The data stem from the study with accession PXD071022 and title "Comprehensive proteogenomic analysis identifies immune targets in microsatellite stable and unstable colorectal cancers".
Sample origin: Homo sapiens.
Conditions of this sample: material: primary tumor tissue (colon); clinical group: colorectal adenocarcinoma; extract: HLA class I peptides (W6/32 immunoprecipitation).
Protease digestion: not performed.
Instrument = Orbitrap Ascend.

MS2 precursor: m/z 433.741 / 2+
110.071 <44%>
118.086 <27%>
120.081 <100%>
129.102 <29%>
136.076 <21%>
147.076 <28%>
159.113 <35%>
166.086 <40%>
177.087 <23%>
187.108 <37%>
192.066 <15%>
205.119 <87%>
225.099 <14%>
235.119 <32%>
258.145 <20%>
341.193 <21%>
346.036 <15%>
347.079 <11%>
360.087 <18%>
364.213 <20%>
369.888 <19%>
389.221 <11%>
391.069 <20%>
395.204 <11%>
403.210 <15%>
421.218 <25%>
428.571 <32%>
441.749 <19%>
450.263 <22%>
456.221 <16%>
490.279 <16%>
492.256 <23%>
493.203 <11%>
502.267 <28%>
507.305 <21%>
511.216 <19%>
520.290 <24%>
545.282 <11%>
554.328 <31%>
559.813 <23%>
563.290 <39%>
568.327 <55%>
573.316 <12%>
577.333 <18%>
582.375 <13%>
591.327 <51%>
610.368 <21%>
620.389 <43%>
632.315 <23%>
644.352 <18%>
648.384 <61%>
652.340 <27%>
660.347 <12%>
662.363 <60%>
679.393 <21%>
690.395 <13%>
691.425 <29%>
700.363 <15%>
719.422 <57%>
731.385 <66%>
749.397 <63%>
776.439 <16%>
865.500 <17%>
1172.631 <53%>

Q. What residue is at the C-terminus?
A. V, that is, valine.

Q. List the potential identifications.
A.
  VPHSVAASV [near certain]

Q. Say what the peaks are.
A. 110.071 immonium H, 118.086 y1, 187.108 y2-H2O, 205.119 y2, 258.145 y3-H2O, 395.204 internal HSVA, 403.210 b4-H2O, 421.218 b4, 492.256 internal PHSVA, 520.290 b5, 573.316 b6-H2O, 591.327 b6, 644.352 b7-H2O, 652.340 y7-H2O, 662.363 b7, 731.385 b8-H2O, 749.397 b8

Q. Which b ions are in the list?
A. b4, b5, b6, b7 and b8.

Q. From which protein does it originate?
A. Zinc finger protein 592 (ZNF592, Q92610), residues 511 to 519.

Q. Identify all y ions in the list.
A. y1 and y2.